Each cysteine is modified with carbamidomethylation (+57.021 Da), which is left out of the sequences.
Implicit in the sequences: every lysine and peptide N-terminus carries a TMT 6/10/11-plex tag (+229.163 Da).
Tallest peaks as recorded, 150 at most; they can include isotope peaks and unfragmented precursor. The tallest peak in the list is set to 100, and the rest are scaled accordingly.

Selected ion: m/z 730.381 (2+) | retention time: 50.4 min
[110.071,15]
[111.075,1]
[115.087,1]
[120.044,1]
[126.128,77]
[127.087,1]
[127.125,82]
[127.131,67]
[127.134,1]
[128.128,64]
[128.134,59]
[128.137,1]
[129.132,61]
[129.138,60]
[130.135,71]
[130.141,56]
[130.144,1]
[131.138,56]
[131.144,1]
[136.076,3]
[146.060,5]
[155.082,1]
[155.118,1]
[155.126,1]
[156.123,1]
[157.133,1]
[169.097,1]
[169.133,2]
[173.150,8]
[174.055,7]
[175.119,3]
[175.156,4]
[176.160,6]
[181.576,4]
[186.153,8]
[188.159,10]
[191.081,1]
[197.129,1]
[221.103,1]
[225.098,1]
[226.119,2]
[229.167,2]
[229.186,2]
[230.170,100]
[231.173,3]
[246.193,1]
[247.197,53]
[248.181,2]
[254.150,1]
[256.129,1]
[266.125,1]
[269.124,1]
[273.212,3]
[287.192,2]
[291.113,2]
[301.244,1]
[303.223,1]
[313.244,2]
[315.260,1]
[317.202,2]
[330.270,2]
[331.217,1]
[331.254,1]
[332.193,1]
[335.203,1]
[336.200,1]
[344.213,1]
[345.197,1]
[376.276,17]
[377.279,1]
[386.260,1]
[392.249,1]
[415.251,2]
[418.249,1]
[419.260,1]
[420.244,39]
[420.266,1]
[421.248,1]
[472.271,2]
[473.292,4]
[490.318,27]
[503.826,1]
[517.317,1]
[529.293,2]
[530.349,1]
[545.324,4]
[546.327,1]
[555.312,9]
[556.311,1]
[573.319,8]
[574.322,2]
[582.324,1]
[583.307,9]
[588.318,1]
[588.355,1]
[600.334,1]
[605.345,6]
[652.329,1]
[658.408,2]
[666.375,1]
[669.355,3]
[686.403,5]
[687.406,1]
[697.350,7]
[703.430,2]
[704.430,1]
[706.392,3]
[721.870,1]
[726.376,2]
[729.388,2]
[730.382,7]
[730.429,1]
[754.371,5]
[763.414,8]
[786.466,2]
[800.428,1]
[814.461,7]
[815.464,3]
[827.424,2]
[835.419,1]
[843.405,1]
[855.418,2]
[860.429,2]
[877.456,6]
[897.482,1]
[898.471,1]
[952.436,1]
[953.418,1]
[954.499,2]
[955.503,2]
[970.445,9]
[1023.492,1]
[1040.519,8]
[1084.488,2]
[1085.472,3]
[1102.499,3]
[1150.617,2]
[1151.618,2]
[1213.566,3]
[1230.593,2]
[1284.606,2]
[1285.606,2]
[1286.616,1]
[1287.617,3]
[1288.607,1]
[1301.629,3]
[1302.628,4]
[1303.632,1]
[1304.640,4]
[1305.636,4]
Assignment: W(kyn)YNGTDNK (highly likely, 90%)
Modified residues: oxidation to kynurenine on W1
Monoisotopic mass: 1458.7509 Da
Share of listed intensity explained: 77%
Bond coverage: 7 of 7
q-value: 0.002
Source protein: Aspartate aminotransferase, cytoplasmic (Got1, P05201)
Taxon: Mus musculus
Precursor neutral mass: 1458.747 Da
Order not shown by the fragments: none
Assigned peaks:
* 126.128 = reporter ion
* 127.125 = reporter ion
* 127.131 = reporter ion
* 127.134 = reporter ion
* 128.128 = reporter ion
* 128.134 = reporter ion
* 128.137 = reporter ion
* 129.132 = reporter ion
* 129.138 = reporter ion
* 130.135 = reporter ion
* 130.141 = reporter ion
* 130.144 = reporter ion
* 131.138 = reporter ion
* 131.144 = reporter ion
* 136.076 = immonium Y
* 230.170 = intact tag
* 231.173 = intact tag 13C
* 376.276 = y1+
* 377.279 = y1+ 13C
* 392.249 = a1+
* 420.244 = b1+
* 421.248 = b1+ 13C
* 473.292 = y2-NH3+
* 490.318 = y2+
* 555.312 = a2+
* 556.311 = a2+ 13C
* 583.307 = b2+
* 588.318 = y3-NH3+
* 605.345 = y3+
* 669.355 = a3+
* 697.350 = b3+
* 706.392 = y4+
* 721.870 = prec-NH3++
* 726.376 = a4+
* 730.382 = prec++
* 754.371 = b4+
* 763.414 = y5+
* 827.424 = a5+
* 855.418 = b5+
* 860.429 = y6-NH3+
* 877.456 = y6+
* 952.436 = b6-H2O+
* 953.418 = b6-NH3+
* 970.445 = b6+
* 1023.492 = y7-NH3+
* 1040.519 = y7+
* 1084.488 = b7+

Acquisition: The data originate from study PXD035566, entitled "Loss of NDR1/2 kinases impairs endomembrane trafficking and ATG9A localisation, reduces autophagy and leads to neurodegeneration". organism=Mus musculus. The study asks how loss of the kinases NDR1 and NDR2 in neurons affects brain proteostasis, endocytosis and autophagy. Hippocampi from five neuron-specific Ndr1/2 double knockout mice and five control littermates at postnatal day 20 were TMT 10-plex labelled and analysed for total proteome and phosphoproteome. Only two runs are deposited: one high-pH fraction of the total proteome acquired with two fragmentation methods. Sample details: strain: C57BL/6J background; material: hippocampus; time: postnatal day 20; extract: total proteome (phospho-enrichment flow-through), high-pH reversed-phase fraction; tmt mix: 5 control and 5 Ndr1/2 double knockout hippocampi; fraction: high-pH fraction 4. Digestion of the proteins employed trypsin. Instrument: Orbitrap Eclipse (fragmentation by HCD).